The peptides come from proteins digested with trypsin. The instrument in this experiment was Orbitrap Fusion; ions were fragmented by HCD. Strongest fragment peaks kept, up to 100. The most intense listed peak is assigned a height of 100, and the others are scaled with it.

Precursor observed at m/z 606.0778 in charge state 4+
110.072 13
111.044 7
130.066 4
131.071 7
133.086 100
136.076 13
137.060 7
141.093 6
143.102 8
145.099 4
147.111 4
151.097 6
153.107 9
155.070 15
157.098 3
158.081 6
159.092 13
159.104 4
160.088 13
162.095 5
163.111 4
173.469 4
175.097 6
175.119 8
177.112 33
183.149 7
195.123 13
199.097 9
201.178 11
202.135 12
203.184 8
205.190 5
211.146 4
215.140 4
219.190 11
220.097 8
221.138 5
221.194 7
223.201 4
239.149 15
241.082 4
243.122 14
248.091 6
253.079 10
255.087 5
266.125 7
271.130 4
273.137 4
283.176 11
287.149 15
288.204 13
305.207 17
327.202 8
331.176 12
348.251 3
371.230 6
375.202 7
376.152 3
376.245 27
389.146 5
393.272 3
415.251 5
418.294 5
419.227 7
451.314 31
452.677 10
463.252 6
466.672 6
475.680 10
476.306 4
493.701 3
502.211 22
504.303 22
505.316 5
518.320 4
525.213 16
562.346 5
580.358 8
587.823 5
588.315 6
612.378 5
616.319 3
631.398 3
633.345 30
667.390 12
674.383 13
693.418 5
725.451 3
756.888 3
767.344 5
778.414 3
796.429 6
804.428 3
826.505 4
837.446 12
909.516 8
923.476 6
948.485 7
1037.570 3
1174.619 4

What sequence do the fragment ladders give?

Neutral mass 2420.282 Da (precursor m/z 606.0778, 4+).

y fragments, read from the C-terminus, starting with one water and one proton (19.018):
y1 451.314: +432.296 = K(+304.21)
y2 580.358: +129.044 = E
y3 667.390: +87.032 = S
y4 796.429: +129.039 = E
y5 909.516: +113.087 = L/I
y6 1037.570: +128.054 = Q
y7 1174.619: +137.049 = H
MH+ minus the last y ion: 1246.67 = an unresolved gap

Start at 1.007 (a proton) and follow the b series from the N-terminus:
b1 376.245: +375.238 = A with the terminal +304.21
b2 504.303: +128.058 = Q
b3 633.345: +129.042 = E
b 948.485: +315.140 = a gap that may be E + W (this step gives no order)

Between the cleavages of b 948.485 and y 1174.619, by the precursor mass: 299.19 = an unresolved gap

That gives (+304.21)-AQE<315.140><299.19>HQLESEK(+304.21); these steps do not settle the rest. L is written for L/I.

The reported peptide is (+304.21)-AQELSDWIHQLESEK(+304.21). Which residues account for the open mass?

- LSD: calculated 315.143, observed 315.140
- WI: calculated 299.163, observed 299.19
The whole peptide comes to 2420.280 Da, against 2420.282 measured.

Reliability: 0.99
Annotated peaks: 451.314 (y1), 580.358 (y2), 667.390 (y3), 796.429 (y4), 909.516 (y5), 1037.570 (y6), 1174.619 (y7), 587.823 (y7++), 376.245 (b1), 504.303 (b2), 633.345 (b3), 948.485 (b6), 756.888 (b10++), 562.346 (y2-H2O), 778.414 (y4-H2O), 616.319 (b3-NH3), 804.428 (b11-H2O++), 348.251 (a1), 476.306 (a2), 110.072 (immonium H), 159.092 (immonium W)